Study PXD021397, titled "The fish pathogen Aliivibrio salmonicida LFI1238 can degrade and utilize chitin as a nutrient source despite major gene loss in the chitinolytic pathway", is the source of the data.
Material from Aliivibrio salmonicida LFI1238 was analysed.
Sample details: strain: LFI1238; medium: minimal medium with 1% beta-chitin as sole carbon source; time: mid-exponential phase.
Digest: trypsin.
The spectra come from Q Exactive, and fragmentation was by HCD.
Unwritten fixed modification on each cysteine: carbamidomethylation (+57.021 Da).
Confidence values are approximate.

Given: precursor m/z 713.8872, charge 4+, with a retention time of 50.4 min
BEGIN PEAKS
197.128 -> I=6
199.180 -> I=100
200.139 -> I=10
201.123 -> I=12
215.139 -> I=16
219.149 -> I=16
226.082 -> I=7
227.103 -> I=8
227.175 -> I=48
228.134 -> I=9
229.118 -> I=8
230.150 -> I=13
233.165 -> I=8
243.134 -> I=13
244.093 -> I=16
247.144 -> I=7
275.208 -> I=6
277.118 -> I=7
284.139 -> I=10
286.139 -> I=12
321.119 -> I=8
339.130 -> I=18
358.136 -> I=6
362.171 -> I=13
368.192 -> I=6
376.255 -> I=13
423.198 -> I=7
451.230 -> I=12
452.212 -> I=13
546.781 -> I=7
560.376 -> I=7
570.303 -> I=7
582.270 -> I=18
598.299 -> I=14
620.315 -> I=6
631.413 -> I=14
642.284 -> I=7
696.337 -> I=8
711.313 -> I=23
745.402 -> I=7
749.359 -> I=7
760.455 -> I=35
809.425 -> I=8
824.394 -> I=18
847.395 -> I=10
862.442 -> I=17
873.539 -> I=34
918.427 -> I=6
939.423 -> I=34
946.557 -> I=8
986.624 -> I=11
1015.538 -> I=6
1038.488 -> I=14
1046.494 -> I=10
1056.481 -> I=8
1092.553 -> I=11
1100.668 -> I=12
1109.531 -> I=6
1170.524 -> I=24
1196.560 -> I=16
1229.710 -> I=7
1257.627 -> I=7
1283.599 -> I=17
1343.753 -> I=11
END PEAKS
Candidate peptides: {"IIFVDVHPETMNINENLIEAAITKK": 0.90}
Molecular formula: C128H210N32O39S | Calculated mass: 2851.5154 Da | Precursor error: +1.5 ppm | Bonds covered: 11 of 24 | Residues whose order the peaks leave open: F3-I13, A21-I22
Marked peaks: 199.180 = a2, 227.175 = b2, 275.208 = y2, 358.136 = internal NEN, 362.171 = internal FVD, 376.255 = y3, 451.230 = internal VDVH, 560.376 = y5, 631.413 = y6, 760.455 = y7, 873.539 = y8, 986.624 = y9, 1100.668 = y10, 1229.710 = y11, 1343.753 = y12
Looks chimeric with: DGLHPTPEAQPWIAEFMAK (3+, m/z 713.35): 286.139 = b3, 423.198 = b4, 696.337 = y6, 809.425 = y7, 847.395 = b8, 918.427 = b9, 1046.494 = b10, 1092.553 = y9